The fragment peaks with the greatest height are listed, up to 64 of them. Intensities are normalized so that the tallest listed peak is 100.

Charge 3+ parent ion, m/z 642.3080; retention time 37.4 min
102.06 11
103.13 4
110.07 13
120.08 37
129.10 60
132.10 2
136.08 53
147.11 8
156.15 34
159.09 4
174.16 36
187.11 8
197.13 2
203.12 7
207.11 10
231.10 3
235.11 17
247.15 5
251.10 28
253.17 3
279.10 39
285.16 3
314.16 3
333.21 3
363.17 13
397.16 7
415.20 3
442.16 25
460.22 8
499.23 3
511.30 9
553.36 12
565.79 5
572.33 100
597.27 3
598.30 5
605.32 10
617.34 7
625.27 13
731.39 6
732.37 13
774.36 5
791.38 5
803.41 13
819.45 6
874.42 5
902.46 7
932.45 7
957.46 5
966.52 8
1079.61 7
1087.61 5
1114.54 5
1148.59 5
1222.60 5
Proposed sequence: TPFNPSFTTEADFHVSK (very high, 99%)
Modified residues: none; Theoretical neutral mass: 1923.9003 Da; Precursor error: +1.0 ppm; Matched intensity: 26%; Cleavages seen: 8 of 16; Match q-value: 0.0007
Explained peaks: y1 (147.11); y3 (333.21); y5 (617.34); y6 (732.37); y7 (803.41); y8 (932.45); b4 (460.22); b7 (791.38); y1-H2O (129.10); b8-H2O (874.42); immonium E (102.06); immonium H (110.07); immonium F (120.08)
Probably co-isolated: FSYETEGTSASGATVIFTLPHHSK (4+, m/z 642.57): b2 (235.11); y5 (605.32); y7 (819.45); y8 (966.52); y9 (1079.61)

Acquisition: Digestion enzyme: trypsin.